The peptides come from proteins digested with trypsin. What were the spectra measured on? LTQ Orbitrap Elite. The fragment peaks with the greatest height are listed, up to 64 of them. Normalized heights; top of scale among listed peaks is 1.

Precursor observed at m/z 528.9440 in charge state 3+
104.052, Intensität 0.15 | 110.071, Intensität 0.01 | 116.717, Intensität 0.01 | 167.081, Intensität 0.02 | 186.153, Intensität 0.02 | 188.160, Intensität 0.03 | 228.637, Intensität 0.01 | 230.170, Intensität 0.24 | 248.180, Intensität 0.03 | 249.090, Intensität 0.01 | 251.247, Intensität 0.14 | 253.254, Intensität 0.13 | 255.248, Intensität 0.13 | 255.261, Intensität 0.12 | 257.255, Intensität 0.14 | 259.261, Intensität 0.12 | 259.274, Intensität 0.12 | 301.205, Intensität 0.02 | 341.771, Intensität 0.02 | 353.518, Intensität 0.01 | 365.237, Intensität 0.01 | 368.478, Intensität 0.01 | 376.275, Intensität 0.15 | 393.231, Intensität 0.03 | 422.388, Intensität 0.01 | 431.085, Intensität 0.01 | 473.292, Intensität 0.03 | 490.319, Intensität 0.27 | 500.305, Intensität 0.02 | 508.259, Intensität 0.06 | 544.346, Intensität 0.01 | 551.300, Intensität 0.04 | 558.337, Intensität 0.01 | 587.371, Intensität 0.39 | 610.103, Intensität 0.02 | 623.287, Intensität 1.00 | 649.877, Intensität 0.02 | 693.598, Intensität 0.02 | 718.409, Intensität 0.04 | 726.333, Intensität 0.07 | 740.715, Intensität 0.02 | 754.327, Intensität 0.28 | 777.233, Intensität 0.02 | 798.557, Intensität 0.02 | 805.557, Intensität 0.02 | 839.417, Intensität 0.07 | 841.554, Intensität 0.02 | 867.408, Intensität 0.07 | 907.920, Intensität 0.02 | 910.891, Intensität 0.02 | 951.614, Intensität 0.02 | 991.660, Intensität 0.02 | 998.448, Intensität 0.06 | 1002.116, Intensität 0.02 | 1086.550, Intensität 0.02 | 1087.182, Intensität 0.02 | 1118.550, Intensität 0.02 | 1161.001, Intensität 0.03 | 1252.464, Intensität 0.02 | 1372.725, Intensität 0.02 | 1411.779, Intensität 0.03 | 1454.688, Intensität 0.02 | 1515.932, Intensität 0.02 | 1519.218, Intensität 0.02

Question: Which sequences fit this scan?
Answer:
1) (tmt)-YDDMIMPNK(tmt) - high

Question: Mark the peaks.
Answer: 376.28 (y(1)), 490.32 (y(2)), 587.37 (y(3)), 718.41 (y(4)), 393.23 (b(1)), 508.26 (b(2)), 623.29 (b(3)), 754.33 (b(4)), 867.41 (b(5)), 998.45 (b(6)), 473.29 (y(2)-NH3), 365.24 (a(1)), 726.33 (a(4)), 839.42 (a(5)), 104.05 (immonium M), 230.17 (cleaved tag)

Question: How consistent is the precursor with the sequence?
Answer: The calculated value is m/z 528.9437, and the resulting error is +0.5 ppm.

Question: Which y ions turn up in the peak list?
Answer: y1, y2, y3 and y4.

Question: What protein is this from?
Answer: VWFD domain-containing protein (MGAL_10B092382A, A0A8B6HNF8), residues 2730 to 2738 (other genes whose proteins hold it: 2).

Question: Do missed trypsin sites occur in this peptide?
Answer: Count: 0.